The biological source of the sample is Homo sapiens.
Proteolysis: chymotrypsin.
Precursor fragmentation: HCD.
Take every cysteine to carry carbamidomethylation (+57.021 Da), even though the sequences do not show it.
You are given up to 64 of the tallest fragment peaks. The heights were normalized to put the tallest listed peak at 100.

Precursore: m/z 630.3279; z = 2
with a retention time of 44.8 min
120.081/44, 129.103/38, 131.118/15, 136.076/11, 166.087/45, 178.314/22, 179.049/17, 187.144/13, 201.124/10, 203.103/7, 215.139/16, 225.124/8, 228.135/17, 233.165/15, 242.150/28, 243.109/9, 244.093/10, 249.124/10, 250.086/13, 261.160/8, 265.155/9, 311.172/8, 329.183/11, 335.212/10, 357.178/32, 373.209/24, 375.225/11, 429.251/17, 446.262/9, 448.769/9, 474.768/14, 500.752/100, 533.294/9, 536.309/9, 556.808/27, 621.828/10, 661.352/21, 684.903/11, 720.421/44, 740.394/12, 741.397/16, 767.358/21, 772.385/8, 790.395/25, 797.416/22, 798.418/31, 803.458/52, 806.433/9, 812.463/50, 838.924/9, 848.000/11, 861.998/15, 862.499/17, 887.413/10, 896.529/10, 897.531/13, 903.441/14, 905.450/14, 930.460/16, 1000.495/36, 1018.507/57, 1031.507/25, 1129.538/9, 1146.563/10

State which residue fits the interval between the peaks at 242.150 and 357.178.
Between the peaks lies a gap of 115.028, matching aspartate (D), for which the residue mass is 115.027.

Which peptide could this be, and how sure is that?
IQDIEGASAKDL (confidence 0.99)

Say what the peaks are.
375.225 y_3; 446.262 y_4; 533.294 y_5; 661.352 y_7; 790.395 y_8; 1018.507 y_10; 1146.563 y_11; 242.150 b_2; 357.178 b_3; 772.385 y_8-H2O; 1000.495 y_10-H2O; 500.752 y_10-H2O++; 1129.538 y_11-NH3; 225.124 b_2-NH3; 329.183 a_3